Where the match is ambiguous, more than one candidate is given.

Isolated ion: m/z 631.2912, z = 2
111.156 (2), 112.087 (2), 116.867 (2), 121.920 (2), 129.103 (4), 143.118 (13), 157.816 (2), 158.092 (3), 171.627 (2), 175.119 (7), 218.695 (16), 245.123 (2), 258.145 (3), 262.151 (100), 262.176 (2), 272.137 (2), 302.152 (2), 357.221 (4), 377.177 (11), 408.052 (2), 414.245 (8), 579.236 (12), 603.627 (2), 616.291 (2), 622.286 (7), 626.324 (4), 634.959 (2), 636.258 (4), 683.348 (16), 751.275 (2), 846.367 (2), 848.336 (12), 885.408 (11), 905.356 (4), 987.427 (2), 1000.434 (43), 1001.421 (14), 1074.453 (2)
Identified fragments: immonium R-17 (112.087) | a1 (143.118) | y1-17 (158.092) | y1 (175.119) | y2-17 (245.123) | b2 (258.145) | y2 (262.151) | y3 (377.177) | b3 (414.245) | y5 (579.236) | p-18^2 (622.286) | b6 (683.348) | y8 (848.336) | b8 (885.408) | b9 (1000.434) | y10-17 (1074.453)
Proposed peptide: (+57.02)-ISRPGDSDDSR (70%)

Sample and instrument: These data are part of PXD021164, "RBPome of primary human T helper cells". Sample: Homo sapiens. Experimental condition: material: CD4+ T helper cells (TH0 culture); treatment: UV crosslinking; extract: oligo-dT RNA interactome capture eluate, RNase treated. Peptides were produced with trypsin as the protease. The instrument in this experiment was Q Exactive HF; ions were fragmented by HCD.